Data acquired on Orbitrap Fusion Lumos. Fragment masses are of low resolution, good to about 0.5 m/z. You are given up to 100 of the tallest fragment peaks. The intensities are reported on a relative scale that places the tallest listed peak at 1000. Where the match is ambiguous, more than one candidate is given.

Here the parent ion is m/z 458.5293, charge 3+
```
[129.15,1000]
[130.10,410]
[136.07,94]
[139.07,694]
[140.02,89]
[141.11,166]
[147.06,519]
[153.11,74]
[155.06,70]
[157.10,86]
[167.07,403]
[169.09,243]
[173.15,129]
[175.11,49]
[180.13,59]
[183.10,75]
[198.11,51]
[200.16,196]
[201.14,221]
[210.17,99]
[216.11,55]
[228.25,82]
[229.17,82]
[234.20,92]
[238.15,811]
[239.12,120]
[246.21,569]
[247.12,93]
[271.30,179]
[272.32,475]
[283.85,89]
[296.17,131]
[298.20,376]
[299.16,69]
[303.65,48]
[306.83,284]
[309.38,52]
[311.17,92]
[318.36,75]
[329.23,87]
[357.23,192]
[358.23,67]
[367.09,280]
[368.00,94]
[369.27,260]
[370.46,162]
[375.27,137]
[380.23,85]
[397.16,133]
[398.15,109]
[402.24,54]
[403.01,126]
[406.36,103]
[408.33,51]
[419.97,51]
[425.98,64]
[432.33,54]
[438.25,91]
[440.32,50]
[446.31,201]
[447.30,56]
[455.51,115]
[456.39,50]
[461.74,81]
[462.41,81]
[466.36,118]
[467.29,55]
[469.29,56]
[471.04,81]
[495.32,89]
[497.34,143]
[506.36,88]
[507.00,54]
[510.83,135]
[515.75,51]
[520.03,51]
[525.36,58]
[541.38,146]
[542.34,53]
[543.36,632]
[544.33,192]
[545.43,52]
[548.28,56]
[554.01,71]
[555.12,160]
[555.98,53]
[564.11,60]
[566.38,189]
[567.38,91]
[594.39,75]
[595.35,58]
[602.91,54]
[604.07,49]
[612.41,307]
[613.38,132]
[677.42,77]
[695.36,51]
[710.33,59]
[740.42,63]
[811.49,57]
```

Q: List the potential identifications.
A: AEAPS[+79.9663]KVEAPS[+79.9663]K (99%)

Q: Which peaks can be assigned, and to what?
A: 129.15 y1-H2O+; 147.06 y1+; 173.15 a2+; 183.10 b2-H2O+; 201.14 b2+; 216.11 y2-H3PO4+; 272.32 b3+; 283.85 b6-H3PO4++; 296.17 y2-H2O+; 369.27 b4+; 419.97 y7++; 566.38 b6-H3PO4+; 567.38 b6-H3PO4+ iso1; 602.91 y11-H3PO4++; 710.33 y6+; 740.42 y7-H3PO4+

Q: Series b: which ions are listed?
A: b2, b3 and b4.

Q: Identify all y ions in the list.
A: y1, y6 and y7.